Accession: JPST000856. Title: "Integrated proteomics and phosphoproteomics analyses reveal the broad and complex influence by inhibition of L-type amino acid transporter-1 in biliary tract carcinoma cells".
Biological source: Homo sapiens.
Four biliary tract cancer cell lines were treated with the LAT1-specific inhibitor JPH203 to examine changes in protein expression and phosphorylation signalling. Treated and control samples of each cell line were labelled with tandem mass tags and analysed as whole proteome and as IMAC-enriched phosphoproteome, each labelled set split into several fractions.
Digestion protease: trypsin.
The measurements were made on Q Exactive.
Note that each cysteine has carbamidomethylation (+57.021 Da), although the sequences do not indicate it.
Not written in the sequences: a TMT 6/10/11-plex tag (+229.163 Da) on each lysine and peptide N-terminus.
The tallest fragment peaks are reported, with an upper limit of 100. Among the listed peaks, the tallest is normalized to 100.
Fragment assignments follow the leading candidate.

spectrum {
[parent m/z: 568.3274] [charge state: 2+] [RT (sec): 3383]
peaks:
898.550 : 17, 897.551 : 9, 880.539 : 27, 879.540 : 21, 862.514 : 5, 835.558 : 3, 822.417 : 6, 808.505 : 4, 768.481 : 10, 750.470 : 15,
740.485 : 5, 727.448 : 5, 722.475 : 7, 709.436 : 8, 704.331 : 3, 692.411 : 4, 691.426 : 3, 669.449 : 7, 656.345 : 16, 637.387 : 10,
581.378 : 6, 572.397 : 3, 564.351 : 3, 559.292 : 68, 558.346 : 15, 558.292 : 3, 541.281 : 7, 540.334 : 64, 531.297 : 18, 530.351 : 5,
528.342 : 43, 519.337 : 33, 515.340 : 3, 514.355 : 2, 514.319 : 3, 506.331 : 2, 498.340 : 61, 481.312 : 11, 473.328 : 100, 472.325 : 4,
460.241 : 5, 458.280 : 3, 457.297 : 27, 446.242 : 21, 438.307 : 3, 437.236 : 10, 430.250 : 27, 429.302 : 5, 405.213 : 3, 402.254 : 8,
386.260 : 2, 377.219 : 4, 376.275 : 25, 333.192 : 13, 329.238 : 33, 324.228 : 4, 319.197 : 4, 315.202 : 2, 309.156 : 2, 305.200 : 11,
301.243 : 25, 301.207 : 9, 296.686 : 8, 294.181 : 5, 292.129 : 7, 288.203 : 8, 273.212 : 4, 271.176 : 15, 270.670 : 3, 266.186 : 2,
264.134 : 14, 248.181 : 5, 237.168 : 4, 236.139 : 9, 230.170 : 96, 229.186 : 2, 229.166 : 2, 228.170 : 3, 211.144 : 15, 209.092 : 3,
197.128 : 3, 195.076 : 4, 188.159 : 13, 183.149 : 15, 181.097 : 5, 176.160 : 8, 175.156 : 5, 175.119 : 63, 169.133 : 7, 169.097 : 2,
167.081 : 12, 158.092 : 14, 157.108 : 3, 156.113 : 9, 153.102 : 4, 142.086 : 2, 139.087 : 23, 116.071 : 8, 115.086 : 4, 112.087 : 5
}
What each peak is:
ion	m/z
y1 +R	175.12
y2 +L	288.20
y4 +PL	498.34
b1 +V	329.24
b2 +Q	457.30
y1-H2O	157.11
y1-NH3	158.09
y2-NH3	271.18
y4-NH3	481.31
y5-H3PO4	581.38
y6-H3PO4	709.44
b3-H3PO4	540.33
b4-H3PO4	637.39
b5-H3PO4	750.47
a1	301.24
a2	429.30
parent-H3PO4^2	519.34
internal PLL	324.23
imm. R-NH3	112.09
intact tag	230.17
Best match: VQT[Phospho]PLLR
Assignment confidence: high
Mods: phosphorylation on T3
Monoisotopic mass: 1134.6365 Da
Error: +3.3 ppm
Bonds covered: 5 of 6
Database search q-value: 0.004
Protein: Septin-9 (SEPTIN9, Q9UHD8)